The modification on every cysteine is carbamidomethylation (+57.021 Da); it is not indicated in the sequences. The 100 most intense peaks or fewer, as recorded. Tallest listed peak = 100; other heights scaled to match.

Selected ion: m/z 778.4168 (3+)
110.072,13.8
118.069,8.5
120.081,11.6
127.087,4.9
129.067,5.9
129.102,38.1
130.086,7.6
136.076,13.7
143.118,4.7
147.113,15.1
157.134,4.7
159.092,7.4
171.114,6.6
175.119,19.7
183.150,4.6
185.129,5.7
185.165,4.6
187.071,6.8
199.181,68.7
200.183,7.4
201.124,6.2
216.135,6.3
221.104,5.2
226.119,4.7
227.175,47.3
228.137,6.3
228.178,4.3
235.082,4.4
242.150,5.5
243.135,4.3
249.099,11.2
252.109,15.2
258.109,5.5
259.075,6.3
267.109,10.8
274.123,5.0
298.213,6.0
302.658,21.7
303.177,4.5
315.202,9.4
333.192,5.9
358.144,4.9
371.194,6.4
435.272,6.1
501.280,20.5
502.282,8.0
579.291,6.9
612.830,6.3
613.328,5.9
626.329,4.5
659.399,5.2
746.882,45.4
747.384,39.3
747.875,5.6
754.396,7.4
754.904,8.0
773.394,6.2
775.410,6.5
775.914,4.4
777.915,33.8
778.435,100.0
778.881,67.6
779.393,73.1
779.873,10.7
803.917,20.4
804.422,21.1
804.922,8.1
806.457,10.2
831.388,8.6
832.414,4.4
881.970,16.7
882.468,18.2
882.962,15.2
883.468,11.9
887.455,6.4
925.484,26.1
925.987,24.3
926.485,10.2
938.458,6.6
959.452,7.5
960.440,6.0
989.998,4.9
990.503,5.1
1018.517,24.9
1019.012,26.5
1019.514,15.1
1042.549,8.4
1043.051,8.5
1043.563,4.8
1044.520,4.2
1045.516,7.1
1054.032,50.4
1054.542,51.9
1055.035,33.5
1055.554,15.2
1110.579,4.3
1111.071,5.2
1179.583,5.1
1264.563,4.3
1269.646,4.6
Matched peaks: y1 +R at 175.119 | y7 at 806.457 | y10²⁺ +RFD at 612.830 | y13²⁺ +PID at 775.410 | y14²⁺ +G at 803.917 | y16²⁺ +GV at 881.970 | y17²⁺ +S at 925.484 | y18²⁺ +E at 989.998 | y19²⁺ +G at 1018.517 | y20²⁺ +A at 1054.032 | y21²⁺ +L at 1110.579 | b2 +LL at 227.175 | b3 +A at 298.213 | y4-H2O at 502.282 | y20-NH3²⁺ at 1045.516 | a2 at 199.181 | LAG internal at 242.150 | AGE internal at 258.109 | LAGE internal at 371.194 | Imm-F at 120.081 | a2 isotope at 200.183 | b2 isotope at 228.178 | y10²⁺ isotope at 613.328 | y13²⁺ isotope at 775.914 | y14²⁺ isotope at 804.422 | y14²⁺ 2nd isotope at 804.922 | y16²⁺ isotope at 882.468 | y17²⁺ isotope at 925.987 | y17²⁺ 2nd isotope at 926.485 | y18²⁺ isotope at 990.503 | y19²⁺ isotope at 1019.012 | y19²⁺ 2nd isotope at 1019.514 | y20²⁺ isotope at 1054.542 | y20²⁺ 2nd isotope at 1055.035 | y21²⁺ isotope at 1111.071
Proposed sequence: LLAGESGVGPIDRFDASKFPTR 99%
Mods: none | Chemical formula: C104H165N29O32 | Calculated mass: 2332.2175 Da | Precursor mass error: +4.7 ppm | Share of listed intensity explained: 41% | Precursor neutral mass: 2332.229 Da | Order not shown by the fragments: G7-V8, P10-D12, R13-D15, A16-T21

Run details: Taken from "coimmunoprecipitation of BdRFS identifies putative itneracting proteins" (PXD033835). Organism(s): Brachypodium distachyon. The sample: material: leaf; health: healthy; extract: co-immunoprecipitation eluate, in-gel trypsin digest. The proteins had been digested by trypsin. Instrument used: Q Exactive HF. Fragmentation used: HCD.